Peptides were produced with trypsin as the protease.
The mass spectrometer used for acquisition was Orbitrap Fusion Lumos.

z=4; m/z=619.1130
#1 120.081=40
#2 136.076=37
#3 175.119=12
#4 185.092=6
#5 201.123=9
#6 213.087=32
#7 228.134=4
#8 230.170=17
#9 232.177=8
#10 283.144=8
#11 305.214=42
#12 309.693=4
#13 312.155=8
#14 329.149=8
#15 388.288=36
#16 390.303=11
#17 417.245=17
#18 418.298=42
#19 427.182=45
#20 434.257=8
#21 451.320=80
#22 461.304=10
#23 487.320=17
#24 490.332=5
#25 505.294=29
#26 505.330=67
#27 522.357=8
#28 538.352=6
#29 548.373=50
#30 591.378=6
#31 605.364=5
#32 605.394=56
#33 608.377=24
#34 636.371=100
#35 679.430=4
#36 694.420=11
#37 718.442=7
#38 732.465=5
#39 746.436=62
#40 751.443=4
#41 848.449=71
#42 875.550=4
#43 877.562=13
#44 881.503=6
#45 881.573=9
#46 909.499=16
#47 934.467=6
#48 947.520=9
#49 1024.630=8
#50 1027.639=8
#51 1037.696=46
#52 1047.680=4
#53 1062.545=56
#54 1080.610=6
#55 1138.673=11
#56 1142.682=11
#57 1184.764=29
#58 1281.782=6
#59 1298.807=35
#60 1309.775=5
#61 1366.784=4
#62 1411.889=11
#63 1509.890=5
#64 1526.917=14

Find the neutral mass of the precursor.
2472.423 Da. Working: subtract the proton mass 1.00728 from the m/z, then multiply by 4.

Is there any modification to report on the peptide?
Yes, it is modified: a TMTpro tag on the N-terminus, a TMTpro tag on K11 and a TMTpro tag on K14.

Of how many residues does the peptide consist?
Length: 14 residues.

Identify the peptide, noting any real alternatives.
[+304.2071]-ISMPDVDLNFK[+304.2071]GPK[+304.2071]
Estimated probability: 0.98

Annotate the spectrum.
m/z 451.320: y1
m/z 548.373: y2
m/z 605.394: y3
m/z 1037.696: y4
m/z 1184.764: y5
m/z 1298.807: y6
m/z 1411.889: y7
m/z 1526.917: y8
m/z 418.298: b1
m/z 505.330: b2
m/z 636.371: b3
m/z 848.449: b5
m/z 947.520: b6
m/z 1062.545: b7
m/z 1281.782: y6-NH3
m/z 1509.890: y8-NH3
m/z 487.320: b2-H2O
m/z 390.303: a1
m/z 608.377: a3
m/z 185.092: PD-CO internal
m/z 213.087: PD internal
m/z 228.134: LN internal
m/z 312.155: PDV internal
m/z 427.182: PDVD internal
m/z 490.332: K[+304.2071]G internal
m/z 694.420: NFK[+304.2071] internal
m/z 751.443: NFK[+304.2071]G internal
m/z 120.081: imm(F)
m/z 305.214: whole tag

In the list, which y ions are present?
y1, y2, y3, y4, y5, y6, y7 and y8.

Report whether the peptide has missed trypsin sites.
Missed cleavage count: 1; located after K11.

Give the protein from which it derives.
AHNAK nucleoprotein (Ahnak, E9Q616), residues 1893 to 1906.